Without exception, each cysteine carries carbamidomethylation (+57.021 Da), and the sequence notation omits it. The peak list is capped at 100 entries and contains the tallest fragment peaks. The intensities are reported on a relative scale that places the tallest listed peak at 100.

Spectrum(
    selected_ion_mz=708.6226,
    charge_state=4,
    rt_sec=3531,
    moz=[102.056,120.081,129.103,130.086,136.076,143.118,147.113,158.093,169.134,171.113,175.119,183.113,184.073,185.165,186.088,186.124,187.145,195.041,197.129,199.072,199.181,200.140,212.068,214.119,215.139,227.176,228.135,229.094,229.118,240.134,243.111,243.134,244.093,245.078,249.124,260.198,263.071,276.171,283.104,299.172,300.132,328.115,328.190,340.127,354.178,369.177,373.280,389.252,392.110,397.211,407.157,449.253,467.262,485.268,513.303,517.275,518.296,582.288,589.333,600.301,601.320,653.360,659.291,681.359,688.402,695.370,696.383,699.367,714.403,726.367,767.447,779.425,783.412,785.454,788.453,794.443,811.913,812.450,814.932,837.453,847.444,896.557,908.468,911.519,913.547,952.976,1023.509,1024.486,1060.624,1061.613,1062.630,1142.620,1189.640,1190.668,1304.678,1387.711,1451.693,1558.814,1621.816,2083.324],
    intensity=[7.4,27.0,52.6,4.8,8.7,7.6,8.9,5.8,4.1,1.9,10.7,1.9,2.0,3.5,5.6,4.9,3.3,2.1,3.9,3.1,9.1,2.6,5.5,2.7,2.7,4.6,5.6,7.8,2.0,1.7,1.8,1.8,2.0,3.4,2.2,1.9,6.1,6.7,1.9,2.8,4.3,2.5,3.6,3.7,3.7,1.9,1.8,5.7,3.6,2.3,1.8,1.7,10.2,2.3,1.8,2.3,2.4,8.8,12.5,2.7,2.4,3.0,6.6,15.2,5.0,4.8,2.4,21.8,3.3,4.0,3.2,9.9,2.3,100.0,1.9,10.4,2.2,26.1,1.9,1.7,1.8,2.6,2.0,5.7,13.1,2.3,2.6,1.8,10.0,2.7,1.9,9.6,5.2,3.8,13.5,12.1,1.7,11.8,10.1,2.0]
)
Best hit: EGGKIDVLVNNAGIM(ox)DEFKPVAEITR
Estimated probability: 99%
Modified residues: oxidation on M15 | Theoretical neutral mass: 2830.4535 Da | Matched intensity: 64% | Protein: Oxidoreductase, short chain dehydrogenase/reductase family protein (FUT82_04375, A0A0B7GW07) | Location: 79-104 | Precursor neutral mass: 2830.461 Da | Order not fixed by the main ion series: E1-G3, K4-I5, N10-A12, G13-I14
Explained peaks: 102.056 (a1); 120.081 (imm F); 143.118 (int. GI-CO); 158.093 (y1-NH3); 169.134 (int. PV-CO); 171.113 (int. GI); 175.119 (y1); 186.088 (int. NA); 186.124 (y3-H2O++); 187.145 (int. IT-CO); 197.129 (int. PV); 214.119 (int. VN); 215.139 (int. IT); 229.094 (int. NN); 229.118 (int. ID); 243.111 (int. NAG); 243.134 (int. EI); 244.093 (b3); 245.078 (int. DE); 263.071 (int. M(ox)D); 276.171 (y2); 300.132 (int. NNA); 328.190 (int. IDV); 354.178 (b4-H2O); 389.252 (y3); 392.110 (int. M(ox)DE); 397.211 (int. PVAE); 467.262 (b5-H2O); 485.268 (b5); 518.296 (y4); 582.288 (b6-H2O); 589.333 (y5); 600.301 (b6); 681.359 (b7-H2O); 688.402 (y6); 699.367 (b7); 726.367 (y12++); 767.447 (y7-H2O); 785.454 (y7); 794.443 (b8-H2O); 812.450 (b8); 911.519 (b9); 913.547 (y8); 1060.624 (y9); 1189.640 (y10); 1304.678 (y11); 1621.816 (y14)

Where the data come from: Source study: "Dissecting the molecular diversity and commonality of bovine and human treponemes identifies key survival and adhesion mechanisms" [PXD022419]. Recorded for this sample: material: cell pellet. Proteolysis was carried out with trypsin. Instrument for these spectra: Q Exactive.